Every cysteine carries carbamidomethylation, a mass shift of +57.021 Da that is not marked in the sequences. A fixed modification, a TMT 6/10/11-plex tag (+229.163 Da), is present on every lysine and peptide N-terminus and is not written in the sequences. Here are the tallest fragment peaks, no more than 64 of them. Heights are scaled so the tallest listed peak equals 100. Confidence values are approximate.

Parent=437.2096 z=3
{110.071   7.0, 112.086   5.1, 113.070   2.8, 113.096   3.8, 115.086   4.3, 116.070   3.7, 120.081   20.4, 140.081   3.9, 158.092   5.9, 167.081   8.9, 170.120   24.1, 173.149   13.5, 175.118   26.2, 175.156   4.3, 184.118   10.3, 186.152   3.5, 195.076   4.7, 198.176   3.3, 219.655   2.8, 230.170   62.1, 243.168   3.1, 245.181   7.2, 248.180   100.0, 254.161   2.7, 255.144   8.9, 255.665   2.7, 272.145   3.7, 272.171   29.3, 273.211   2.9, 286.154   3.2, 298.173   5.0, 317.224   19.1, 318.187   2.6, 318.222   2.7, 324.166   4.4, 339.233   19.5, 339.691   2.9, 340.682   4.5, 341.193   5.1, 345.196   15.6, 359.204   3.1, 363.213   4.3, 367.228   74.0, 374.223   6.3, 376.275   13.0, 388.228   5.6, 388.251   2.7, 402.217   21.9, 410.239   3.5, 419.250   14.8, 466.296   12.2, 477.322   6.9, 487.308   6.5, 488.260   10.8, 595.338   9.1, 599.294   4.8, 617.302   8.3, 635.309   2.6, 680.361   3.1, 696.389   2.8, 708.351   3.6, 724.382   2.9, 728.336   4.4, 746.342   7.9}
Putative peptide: HVEEFS[+79.9663]PR
Est. probability: 99%
Lower-ranked matches: -
PTMs: phosphorylation on S6
Elemental formula: C52[13C]4H86N14[15N]O19P
Calculated monoisotopic mass: 1308.6067 Da
Error: +0.2 ppm
Explained intensity: 48%
From protein: DNA replication licensing factor MCM6 (MCM6, Q14566)
Residues: 408-415
Taxon: Homo sapiens
Order taken from the database: F5-S6
Annotated peaks: 110.071 H immonium; 112.086 R-NH3 immonium; 120.081 F immonium; 158.092 y1-NH3; 175.118 y1; 184.118 b1++; 230.170 whole tag; 254.161 y2-H2O; 255.144 y2-NH3; 272.171 y2; 298.173 b3++; 339.233 a1; 341.193 y3-H3PO4; 367.228 b1; 466.296 b2; 488.260 y4-H3PO4; 595.338 b3; 617.302 y5-H3PO4; 696.389 a4; 724.382 b4; 746.342 y6-H3PO4

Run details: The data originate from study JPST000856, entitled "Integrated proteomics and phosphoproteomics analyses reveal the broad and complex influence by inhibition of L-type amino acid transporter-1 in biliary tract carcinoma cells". Taxonomy: Homo sapiens. The sample: strain: HuCCT1; material: biliary tract cancer cells; extract: IMAC phosphopeptide enrichment. The digest was prepared with trypsin. Which instrument? Q Exactive.